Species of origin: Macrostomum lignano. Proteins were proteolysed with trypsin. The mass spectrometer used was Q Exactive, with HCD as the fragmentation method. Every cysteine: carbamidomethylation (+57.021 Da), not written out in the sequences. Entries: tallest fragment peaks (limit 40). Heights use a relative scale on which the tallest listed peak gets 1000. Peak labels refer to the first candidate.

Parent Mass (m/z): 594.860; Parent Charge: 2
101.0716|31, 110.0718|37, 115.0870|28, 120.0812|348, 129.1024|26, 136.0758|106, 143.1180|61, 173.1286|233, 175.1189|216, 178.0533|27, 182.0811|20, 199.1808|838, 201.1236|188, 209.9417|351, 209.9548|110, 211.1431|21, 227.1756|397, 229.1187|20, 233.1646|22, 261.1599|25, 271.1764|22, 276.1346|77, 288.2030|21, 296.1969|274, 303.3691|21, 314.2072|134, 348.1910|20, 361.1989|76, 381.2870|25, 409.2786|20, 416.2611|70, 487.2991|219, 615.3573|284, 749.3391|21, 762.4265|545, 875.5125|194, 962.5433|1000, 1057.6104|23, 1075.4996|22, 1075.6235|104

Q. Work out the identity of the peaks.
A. 101.07 (Q immonium); 120.08 (F immonium); 173.13 (LS-28 internal); 175.12 (y1); 199.18 (a2); 201.12 (LS internal); 227.18 (b2); 233.16 (LF-28 internal); 261.16 (LF internal); 271.18 (y2-17); 276.13 (FQ internal); 288.20 (y2); 296.20 (b3-18); 314.21 (b3); 348.19 (SLF internal); 409.28 (b4-18); 416.26 (y3); 487.30 (y4); 615.36 (y5); 762.43 (y6); 875.51 (y7); 962.54 (y8); 1057.61 (y9-18); 1075.62 (y9)

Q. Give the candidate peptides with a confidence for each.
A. ILSLFQAQIR - 0.99

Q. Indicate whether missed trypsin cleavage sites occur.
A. No site was missed.

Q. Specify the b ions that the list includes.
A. b2 and b3.